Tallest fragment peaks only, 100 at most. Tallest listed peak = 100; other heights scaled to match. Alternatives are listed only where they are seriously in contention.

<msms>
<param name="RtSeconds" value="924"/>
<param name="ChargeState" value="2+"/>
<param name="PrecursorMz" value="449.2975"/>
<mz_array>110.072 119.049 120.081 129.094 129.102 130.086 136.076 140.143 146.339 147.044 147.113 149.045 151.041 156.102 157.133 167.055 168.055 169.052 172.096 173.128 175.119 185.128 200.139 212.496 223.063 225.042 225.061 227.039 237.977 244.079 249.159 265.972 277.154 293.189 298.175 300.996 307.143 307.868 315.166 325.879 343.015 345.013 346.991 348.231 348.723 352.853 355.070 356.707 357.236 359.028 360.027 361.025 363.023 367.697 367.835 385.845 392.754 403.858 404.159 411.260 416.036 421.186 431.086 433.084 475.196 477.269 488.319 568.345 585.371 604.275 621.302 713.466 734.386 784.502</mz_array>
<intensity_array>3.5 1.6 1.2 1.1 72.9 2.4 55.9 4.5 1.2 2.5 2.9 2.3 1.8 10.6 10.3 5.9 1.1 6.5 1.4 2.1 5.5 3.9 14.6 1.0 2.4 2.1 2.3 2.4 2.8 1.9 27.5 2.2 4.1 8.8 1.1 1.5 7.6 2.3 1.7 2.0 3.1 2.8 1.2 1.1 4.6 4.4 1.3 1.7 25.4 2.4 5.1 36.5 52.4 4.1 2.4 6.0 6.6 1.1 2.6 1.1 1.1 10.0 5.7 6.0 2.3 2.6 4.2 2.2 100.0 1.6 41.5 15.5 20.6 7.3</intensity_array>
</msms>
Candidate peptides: {"LAKPK(lac)LR": "highly likely"}
Modified residues: lactylation on K5
Formula: C41H76N12O10
Precursor error: -0.3 ppm
Intensity explained: 29%
Bonds covered: 5 of 6
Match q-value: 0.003
Precursor neutral mass: 896.580 Da
Order taken from the database: K5-L6
Marked peaks:
- y1+, 175.119
- y3+, 488.319
- y4+, 585.371
- y4++, 293.189
- y5+, 713.466
- y5++, 357.236
- y6+, 784.502
- y6++, 392.754
- b2+, 185.128
- y4-NH3+, 568.345
- y5-NH3++, 348.723
- a2+, 157.133
- internal PK(lac)L, 411.260

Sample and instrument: The sample was obtained from Frankliniella sp. BIOUG14947-G11. Recorded for this sample: material: whole insect; extract: anti-lactyllysine immunoaffinity enrichment. The proteins had been digested by trypsin. Fragmentation: HCD; instrument: Q Exactive HF.